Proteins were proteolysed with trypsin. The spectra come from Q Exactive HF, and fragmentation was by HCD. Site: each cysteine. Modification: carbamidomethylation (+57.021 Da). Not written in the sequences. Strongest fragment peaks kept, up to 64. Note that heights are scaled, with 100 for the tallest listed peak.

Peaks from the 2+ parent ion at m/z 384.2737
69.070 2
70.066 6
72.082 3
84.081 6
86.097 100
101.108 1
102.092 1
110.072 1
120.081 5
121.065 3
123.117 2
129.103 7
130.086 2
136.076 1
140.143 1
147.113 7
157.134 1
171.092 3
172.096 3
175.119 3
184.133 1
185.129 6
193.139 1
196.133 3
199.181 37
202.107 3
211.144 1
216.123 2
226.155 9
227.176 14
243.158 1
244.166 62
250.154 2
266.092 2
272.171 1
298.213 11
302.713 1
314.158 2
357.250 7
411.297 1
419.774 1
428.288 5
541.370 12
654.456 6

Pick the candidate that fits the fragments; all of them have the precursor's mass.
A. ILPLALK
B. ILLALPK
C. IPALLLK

ILLALPK (B).

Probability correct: 99%
Assignments:
ion	m/z
Imm-P	70.066
Imm-K-17	84.081
Imm-L/I	86.097
Imm-K	101.108
y1-18	129.103
y1-17	130.086
y1	147.113
internal LA-28	157.134
internal LA	185.129
a2	199.181
internal LP	211.144
y2-18	226.155
b2	227.176
y2	244.166
internal LLA	298.213
y3	357.250
b4	411.297
y4	428.288
y5	541.370
y6	654.456